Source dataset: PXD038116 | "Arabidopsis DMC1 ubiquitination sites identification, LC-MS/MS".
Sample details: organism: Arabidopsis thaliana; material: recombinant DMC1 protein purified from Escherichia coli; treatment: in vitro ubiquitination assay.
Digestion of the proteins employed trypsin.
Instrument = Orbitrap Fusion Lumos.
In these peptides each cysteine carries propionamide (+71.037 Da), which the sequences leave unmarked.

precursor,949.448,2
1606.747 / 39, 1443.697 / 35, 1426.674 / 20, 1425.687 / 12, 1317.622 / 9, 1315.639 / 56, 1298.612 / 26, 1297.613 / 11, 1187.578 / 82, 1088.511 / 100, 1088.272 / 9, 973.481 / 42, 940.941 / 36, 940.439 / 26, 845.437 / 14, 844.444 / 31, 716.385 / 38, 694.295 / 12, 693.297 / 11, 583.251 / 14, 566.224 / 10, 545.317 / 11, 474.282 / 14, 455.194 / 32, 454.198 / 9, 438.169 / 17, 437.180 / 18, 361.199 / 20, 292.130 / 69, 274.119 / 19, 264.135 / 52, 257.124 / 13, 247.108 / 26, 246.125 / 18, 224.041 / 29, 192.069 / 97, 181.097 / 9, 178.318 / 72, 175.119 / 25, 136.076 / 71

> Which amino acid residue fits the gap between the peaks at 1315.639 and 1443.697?
The two peaks differ by 128.058; this matches glutamine (Q), residue mass 128.059.

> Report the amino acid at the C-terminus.
R (arginine).

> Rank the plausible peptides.
QYYQQVDEQGNALWR (confident)

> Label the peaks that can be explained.
136.076: immonium Y
175.119: y1
257.124: QQ internal
264.135: a2
274.119: b2-H2O
292.130: b2
361.199: y2
437.180: b3-H2O
438.169: b3-NH3
455.194: b3
474.282: y3
545.317: y4
566.224: b4-NH3
583.251: b4
693.297: b5-H2O
716.385: y6
844.444: y7
940.439: precursor-H2O 2+
940.941: precursor-NH3 2+
973.481: y8
1088.511: y9
1187.578: y10
1298.612: y11-NH3
1315.639: y11
1425.687: y12-H2O
1426.674: y12-NH3
1443.697: y12
1606.747: y13

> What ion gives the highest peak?
It is y9 at m/z 1088.511: the last 9 residues (DEQGNALWR), charge 1+.